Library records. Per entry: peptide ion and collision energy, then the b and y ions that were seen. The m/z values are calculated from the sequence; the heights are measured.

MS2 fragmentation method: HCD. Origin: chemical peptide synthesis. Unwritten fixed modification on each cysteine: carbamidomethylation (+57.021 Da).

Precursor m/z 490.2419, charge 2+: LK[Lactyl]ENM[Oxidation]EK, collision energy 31
147.113 <161> y1;
269.121 <13> y4^2;
276.155 <83> y2;
314.207 <358> b2;
352.668 <31> b5^2;
423.191 <54> y3;
433.700 <407> y6^2;
443.250 <59> b3;
537.234 <199> y4;
557.293 <24> b4;
666.276 <999> y5;
704.328 <22> b5;
833.371 <19> b6;
866.392 <560> y6

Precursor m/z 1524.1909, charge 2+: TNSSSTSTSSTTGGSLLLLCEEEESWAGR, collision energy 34
175.119 <999> y1;
216.098 <695> b2;
303.178 <442> y3;
390.162 <704> b4

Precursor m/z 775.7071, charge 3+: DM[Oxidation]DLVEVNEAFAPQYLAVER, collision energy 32
175.119 <677> y1;
263.070 <166> b2;
304.162 <110> y2;
378.097 <199> b3;
474.267 <444> y4;
488.267 <363> y8^2;
491.181 <174> b4;
523.785 <135> y9^2;
587.351 <206> y5;
590.249 <263> b5;
719.292 <28> b6;
750.414 <114> y6;
818.360 <457> b7;
878.473 <180> y7;
975.526 <999> y8;
1046.563 <149> y9;
1061.446 <265> b9;
1105.544 <180> y19^2;
1132.483 <187> b10;
1193.631 <110> y10;
1393.711 <23> y12

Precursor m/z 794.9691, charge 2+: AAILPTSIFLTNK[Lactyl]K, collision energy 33
143.081 <71> b2;
147.113 <27> y1;
256.166 <826> b3;
347.229 <72> y2;
369.250 <56> b4;
461.272 <121> y3;
466.302 <9> b5;
562.320 <248> y4;
562.322 <248> y9^2;
610.848 <128> y10^2;
654.382 <9> b7;
667.390 <29> y11^2;
675.404 <161> y5;
822.472 <289> y6;
935.556 <82> y7;
1022.588 <192> y8;
1123.636 <132> y9;
1220.688 <999> y10;
1333.773 <97> y11

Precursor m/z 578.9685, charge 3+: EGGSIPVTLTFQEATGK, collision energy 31
147.113 <891> y1;
187.071 <106> b2;
204.134 <276> y2;
305.182 <197> y3;
331.125 <68> b4;
376.219 <156> y4;
441.222 <117> y8^2;
444.209 <419> b5;
497.764 <104> y9^2;
505.262 <999> y5;
597.822 <47> y11^2;
633.320 <268> y6;
640.330 <240> b7;
646.348 <94> y12^2;
741.378 <125> b8;
746.406 <193> y14^2;
780.389 <409> y7;
803.428 <186> y16^2;
881.436 <654> y8;
994.520 <153> y9;
1095.568 <230> y10

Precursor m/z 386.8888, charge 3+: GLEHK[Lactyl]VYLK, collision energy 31
147.113 <999> y1;
171.113 <571> b2;
219.111 <286> b4^2;
260.197 <351> y2;
319.169 <32> b5^2;
423.260 <509> y3;
430.255 <430> y6^2;
437.214 <114> b4;
494.777 <385> y7^2;
522.329 <193> y4;
551.319 <67> y8^2;
637.330 <40> b5;
722.445 <308> y5;
736.399 <26> b6;
859.504 <31> y6;
988.546 <3> y7

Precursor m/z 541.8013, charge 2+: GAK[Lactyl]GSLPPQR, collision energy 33
129.066 <50> b2;
175.119 <171> y1;
303.178 <20> y2;
329.182 <250> b3;
386.203 <51> b4;
400.230 <103> y3;
473.235 <31> b5;
477.772 <216> y8^2;
497.283 <968> y4;
586.320 <22> b6;
610.367 <156> y5;
697.399 <232> y6;
754.421 <999> y7;
954.537 <80> y8

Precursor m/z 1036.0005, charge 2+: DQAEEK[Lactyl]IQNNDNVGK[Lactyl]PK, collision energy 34
147.113 <189> y1;
244.093 <896> b2;
244.166 <999> y2;
315.130 <440> b3;
444.173 <242> b4;
444.282 <171> y3;
501.303 <604> y4;
573.215 <222> b5;
600.372 <147> y5;
714.414 <208> y6;
773.331 <286> b6;
814.363 <64> b14^2;
829.441 <105> y7;
886.415 <145> b7;
943.484 <220> y8;
1057.527 <554> y9;
1185.586 <693> y10;
1298.670 <514> y11;
1498.786 <165> y12;
1627.829 <85> y13;
1827.908 <64> y15